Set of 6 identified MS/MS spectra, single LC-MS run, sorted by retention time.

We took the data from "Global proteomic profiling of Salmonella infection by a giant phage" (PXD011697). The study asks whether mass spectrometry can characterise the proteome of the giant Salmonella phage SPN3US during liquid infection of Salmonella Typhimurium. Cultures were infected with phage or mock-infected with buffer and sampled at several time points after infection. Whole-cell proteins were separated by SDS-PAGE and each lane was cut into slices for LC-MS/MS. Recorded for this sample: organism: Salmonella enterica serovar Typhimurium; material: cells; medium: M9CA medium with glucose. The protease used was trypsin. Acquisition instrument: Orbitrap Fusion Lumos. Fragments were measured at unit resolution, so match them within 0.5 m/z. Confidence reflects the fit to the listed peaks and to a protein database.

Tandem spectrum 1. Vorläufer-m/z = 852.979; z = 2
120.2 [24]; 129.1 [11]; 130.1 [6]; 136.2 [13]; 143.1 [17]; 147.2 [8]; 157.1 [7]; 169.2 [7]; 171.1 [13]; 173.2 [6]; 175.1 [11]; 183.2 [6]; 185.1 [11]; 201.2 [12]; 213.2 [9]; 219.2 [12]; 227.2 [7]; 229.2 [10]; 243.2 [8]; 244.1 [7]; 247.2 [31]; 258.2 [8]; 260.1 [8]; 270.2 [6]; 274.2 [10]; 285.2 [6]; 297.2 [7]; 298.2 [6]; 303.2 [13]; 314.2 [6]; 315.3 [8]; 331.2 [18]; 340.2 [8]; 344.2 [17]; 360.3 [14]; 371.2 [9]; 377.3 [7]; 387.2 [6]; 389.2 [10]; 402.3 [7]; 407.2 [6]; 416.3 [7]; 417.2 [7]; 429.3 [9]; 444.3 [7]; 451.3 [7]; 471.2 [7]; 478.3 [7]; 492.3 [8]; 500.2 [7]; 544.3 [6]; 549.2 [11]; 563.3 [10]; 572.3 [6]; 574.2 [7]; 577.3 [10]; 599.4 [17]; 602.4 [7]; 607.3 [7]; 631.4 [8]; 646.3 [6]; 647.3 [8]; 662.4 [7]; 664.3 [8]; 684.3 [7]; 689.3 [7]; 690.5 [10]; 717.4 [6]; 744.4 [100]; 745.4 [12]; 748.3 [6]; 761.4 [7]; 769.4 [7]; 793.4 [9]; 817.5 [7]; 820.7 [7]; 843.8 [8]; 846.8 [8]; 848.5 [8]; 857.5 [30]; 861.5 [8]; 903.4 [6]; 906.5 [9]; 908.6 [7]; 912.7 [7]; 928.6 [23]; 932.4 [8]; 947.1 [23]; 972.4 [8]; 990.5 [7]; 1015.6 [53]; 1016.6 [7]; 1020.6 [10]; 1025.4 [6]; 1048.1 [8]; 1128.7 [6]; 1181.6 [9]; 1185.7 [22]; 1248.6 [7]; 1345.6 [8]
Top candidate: VFIC(+57.02)GISALPPVYLR
Confidence: secure
Theoretical neutral mass: 1703.9433 Da
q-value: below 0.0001
Measured neutral mass: 1703.943 Da
Residues whose order the peaks leave open: V1-F2, P11-V12, Y13-L14
Peak identities:
immonium F 120.2
immonium Y 136.2
y1-H2O 157.1
y1 175.1
a2 219.2
b2-H2O 229.2
b2 247.2
y2-H2O 270.2
b3 360.3
y7++ 429.3
y3 451.3
a4 492.3
a5 549.2
b5 577.3
y5 647.3
a6 662.4
y6 744.4
y6 isotope 745.4
b8 848.5
y7 857.5
y8 928.6
y9 1015.6
y9 isotope 1016.6
y10 1128.7
y11 1185.7
y12 1345.6

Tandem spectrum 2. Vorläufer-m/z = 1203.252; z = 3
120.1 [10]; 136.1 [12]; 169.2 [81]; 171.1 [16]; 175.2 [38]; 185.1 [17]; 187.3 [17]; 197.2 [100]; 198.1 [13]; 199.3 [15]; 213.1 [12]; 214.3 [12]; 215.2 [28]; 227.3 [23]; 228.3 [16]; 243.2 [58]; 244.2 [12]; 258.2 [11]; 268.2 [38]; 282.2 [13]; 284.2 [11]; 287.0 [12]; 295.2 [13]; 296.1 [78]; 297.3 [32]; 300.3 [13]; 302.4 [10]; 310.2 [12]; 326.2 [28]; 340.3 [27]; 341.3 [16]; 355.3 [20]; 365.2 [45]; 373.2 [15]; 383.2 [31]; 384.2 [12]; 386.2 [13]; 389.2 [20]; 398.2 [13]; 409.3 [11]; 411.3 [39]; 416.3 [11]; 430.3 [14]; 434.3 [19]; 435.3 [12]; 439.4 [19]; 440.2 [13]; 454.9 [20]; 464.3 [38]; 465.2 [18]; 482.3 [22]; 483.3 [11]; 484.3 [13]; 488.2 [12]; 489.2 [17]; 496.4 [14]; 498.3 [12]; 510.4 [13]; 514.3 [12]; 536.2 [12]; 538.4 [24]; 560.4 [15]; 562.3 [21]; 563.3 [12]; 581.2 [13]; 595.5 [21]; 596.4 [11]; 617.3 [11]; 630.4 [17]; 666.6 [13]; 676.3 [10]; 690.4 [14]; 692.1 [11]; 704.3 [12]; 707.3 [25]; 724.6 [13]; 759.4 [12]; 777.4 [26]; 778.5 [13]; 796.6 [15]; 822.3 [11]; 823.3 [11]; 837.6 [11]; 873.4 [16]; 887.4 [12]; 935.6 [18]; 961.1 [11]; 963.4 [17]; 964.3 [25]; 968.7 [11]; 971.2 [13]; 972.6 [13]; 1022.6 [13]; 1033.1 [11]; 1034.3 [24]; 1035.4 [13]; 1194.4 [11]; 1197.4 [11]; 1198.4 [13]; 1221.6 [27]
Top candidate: LEPVVSVLQSDPEQFEQLKEDYAWSQQMQR
Confidence: secure
Theoretical neutral mass: 3606.7301 Da
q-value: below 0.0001
Measured neutral mass: 3606.734 Da
Residues whose order the peaks leave open: L1-E2, S6-L8, Q9-D11, P12-A23, M28-Q29
Peak identities:
immonium F 120.1
immonium Y 136.1
y1 175.2
b2 243.2
b3 340.3
a4 411.3
y3-H2O 416.3
y3 434.3
b4 439.4
a5 510.4
b5 538.4
y4 562.3
y5 690.4
y6-H2O 759.4
y6 777.4
y6 isotope 778.5
b8 837.6
y7 963.4
y19++ 1221.6

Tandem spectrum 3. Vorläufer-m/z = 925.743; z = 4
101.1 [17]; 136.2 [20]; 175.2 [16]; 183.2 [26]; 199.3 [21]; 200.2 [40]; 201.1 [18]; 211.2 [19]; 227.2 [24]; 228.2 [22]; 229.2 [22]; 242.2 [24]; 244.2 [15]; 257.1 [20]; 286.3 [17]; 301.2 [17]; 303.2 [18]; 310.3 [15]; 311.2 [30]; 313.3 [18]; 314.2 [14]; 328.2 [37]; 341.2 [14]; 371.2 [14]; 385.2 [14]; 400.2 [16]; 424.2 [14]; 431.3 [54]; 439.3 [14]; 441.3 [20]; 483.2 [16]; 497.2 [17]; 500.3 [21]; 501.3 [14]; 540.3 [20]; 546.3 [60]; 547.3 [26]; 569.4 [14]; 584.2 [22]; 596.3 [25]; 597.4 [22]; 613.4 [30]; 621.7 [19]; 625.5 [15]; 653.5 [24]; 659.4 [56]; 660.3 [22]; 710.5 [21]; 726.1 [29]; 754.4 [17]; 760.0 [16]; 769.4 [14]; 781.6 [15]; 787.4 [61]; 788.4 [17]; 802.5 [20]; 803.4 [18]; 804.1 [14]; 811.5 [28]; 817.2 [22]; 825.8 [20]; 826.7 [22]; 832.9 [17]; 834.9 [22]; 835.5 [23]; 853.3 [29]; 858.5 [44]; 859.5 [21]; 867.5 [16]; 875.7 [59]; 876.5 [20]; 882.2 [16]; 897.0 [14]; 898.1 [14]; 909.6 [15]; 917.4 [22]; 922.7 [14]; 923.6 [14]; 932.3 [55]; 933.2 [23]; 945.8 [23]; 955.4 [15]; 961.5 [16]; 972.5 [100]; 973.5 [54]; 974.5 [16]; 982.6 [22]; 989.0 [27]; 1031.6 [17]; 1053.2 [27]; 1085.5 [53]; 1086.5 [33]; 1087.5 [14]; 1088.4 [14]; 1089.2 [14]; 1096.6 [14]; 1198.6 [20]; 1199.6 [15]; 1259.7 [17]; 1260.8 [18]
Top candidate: LDGNNVGEAALRPSQQVLLQAQQALLNAQIDQQR
Confidence: secure
Theoretical neutral mass: 3698.9452 Da
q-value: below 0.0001
Measured neutral mass: 3698.943 Da
Residues whose order the peaks leave open: L1-N4, N5-V17, L19-A21, Q22-A24
Peak identities:
y1 175.2
y2 303.2
b4 400.2
y3 431.3
b5-NH3 497.2
y4 546.3
y4 isotope 547.3
b6-NH3 596.3
y5 659.4
y5 isotope 660.3
y6-H2O 769.4
y6 787.4
y6 isotope 788.4
y7 858.5
y7 isotope 859.5
b17++ 875.7
b18++ 932.3
y8 972.5
y8 isotope 973.5
y9 1085.5
y9 isotope 1086.5
b21++ 1088.4
y10 1198.6
y10 isotope 1199.6

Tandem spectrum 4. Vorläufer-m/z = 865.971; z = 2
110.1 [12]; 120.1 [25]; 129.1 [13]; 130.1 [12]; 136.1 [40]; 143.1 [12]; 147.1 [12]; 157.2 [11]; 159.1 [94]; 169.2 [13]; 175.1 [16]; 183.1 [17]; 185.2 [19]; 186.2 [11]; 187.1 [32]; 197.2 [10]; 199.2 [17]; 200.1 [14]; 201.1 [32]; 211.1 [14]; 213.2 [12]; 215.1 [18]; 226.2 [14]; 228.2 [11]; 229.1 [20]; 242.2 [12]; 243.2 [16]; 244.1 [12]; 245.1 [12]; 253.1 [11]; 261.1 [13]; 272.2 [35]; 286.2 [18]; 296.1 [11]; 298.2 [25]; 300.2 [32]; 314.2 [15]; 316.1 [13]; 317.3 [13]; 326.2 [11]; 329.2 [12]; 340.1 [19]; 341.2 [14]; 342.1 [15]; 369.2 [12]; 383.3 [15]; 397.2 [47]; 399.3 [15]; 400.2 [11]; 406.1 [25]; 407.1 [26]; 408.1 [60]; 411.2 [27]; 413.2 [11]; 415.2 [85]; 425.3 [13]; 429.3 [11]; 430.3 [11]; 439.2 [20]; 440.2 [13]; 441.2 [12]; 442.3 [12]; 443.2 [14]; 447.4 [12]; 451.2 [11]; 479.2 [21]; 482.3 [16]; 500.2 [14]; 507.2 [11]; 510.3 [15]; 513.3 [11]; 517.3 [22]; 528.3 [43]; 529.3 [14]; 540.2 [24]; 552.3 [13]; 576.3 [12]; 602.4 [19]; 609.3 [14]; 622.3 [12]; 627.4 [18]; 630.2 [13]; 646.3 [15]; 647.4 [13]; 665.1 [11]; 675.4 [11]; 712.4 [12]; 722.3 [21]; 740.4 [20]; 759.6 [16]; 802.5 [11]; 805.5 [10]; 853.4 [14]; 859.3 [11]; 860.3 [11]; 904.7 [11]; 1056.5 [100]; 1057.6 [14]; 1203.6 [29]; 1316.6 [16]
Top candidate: EVWLFPAEIESLIGK
Confidence: secure
Theoretical neutral mass: 1729.9291 Da
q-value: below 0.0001
Measured neutral mass: 1729.927 Da
Residues whose order the peaks leave open: E1-V2, P6-I9, L12-G14
Peak identities:
immonium F 120.1
y1-H2O 129.1
y1 147.1
immonium W 159.1
y2-NH3 187.1
a2 201.1
b2-H2O 211.1
b2 229.1
y3-NH3 300.2
b3-H2O 397.2
b3 415.2
y4 430.3
a4 500.2
b4-H2O 510.3
y5 517.3
b4 528.3
b4 isotope 529.3
y11++ 602.4
y6 646.3
b5 675.4
y10 1056.5
y10 isotope 1057.6
y11 1203.6

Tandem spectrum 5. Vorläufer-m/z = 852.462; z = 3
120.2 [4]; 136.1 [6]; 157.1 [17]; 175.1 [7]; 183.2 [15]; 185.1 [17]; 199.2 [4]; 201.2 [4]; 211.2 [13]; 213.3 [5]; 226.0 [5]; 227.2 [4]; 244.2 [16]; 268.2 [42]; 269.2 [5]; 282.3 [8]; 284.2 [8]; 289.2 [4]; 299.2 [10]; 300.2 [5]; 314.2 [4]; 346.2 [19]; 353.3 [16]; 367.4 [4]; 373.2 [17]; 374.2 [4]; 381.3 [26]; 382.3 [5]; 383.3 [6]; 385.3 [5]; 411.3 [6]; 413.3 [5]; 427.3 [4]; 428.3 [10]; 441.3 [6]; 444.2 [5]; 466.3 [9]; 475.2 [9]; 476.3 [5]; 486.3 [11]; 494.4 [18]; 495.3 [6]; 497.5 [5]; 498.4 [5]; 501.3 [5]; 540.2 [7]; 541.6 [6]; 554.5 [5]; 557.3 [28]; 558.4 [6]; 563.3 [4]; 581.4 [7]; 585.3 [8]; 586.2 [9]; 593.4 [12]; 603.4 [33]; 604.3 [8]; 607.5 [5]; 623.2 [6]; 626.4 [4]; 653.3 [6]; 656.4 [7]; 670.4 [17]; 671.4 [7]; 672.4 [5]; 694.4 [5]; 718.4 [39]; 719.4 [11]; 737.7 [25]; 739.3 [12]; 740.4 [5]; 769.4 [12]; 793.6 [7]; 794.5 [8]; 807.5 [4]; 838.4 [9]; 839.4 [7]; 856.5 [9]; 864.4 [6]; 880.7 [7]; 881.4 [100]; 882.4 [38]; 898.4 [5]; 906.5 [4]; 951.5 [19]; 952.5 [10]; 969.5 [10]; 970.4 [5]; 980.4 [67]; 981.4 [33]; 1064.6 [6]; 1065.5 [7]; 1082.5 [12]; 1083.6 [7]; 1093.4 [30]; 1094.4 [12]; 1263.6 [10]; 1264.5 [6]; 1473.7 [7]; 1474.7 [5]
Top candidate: AINEEIVSLLPLGLLVYDQEGNR
Confidence: secure
Theoretical neutral mass: 2554.3643 Da
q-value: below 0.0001
Measured neutral mass: 2554.364 Da
Residues whose order the peaks leave open: A1-I2, P11-L12, G13-L14
Peak identities:
immonium Y 136.1
a2 or y1-H2O 157.1
y1 175.1
b2 185.1
b3-NH3 282.3
y2 289.2
b3 299.2
y3 346.2
b4-NH3 411.3
b4 428.3
y7++ 441.3
y4 475.2
b5-NH3 540.2
b5 557.3
b5 isotope 558.4
b11-H2O++ 581.4
y5-H2O 585.3
y5-NH3 586.2
y5 603.4
y5 isotope 604.3
b6-NH3 653.3
b6 670.4
b6 isotope 671.4
y6 718.4
y6 isotope 719.4
y13++ 737.7
b7 769.4
b8-H2O or b16++ 838.4
b8 856.5
y7-NH3 864.4
y7 881.4
y7 isotope 882.4
b9-H2O 951.5
b9 969.5
b9 isotope 970.4
y8 980.4
y8 isotope 981.4
b10 1082.5
b10 isotope 1083.6
y9 1093.4
y9 isotope 1094.4
y11 1263.6
y11 isotope 1264.5

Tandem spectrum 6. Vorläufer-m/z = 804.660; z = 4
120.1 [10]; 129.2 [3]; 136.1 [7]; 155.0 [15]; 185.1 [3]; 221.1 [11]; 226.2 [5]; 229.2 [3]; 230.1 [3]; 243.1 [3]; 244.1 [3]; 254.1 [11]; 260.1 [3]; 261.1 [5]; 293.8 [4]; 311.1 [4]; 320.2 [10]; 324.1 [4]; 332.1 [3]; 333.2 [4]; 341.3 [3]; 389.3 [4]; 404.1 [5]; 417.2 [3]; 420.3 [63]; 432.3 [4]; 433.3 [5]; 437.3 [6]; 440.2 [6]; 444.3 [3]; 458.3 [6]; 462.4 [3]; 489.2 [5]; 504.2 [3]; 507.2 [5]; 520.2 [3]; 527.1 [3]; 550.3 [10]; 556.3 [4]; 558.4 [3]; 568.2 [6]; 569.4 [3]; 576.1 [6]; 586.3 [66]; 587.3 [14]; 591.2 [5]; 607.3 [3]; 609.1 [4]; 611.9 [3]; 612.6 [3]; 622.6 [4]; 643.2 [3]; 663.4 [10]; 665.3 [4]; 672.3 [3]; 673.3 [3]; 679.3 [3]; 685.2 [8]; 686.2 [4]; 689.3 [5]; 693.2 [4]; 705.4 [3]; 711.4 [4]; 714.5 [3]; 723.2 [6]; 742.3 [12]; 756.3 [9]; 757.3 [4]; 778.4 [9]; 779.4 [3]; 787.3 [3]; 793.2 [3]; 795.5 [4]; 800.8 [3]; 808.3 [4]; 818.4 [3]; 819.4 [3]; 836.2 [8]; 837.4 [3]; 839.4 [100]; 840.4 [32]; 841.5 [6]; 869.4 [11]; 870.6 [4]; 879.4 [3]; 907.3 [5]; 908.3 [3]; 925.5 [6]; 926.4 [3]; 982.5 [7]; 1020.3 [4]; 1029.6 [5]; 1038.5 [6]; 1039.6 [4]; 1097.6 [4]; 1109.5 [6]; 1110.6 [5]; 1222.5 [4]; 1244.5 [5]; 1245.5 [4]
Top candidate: YGVPPELIIDFLALM(+15.99)GDSSDNIPGVPGVGEK
Confidence: secure
Theoretical neutral mass: 3214.6108 Da
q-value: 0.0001
Measured neutral mass: 3214.611 Da
Residues whose order the peaks leave open: Y1-G2, P5-E6, L12-I22, G27-V28, G29-K31
Peak identities:
immonium F 120.1
b2 221.1
b3 320.2
y3 333.2
b4 417.2
y9++ 420.3
y5 489.2
y6-H2O 568.2
y6 586.3
y6 isotope 587.3
b6 643.2
y7 685.2
y7 isotope 686.2
y8 742.3
b7 756.3
b7 isotope 757.3
y9 839.4
y9 isotope 840.4
b8 869.4
b8 isotope 870.6
b9 982.5
b10 1097.6
b11 1244.5
b11 isotope 1245.5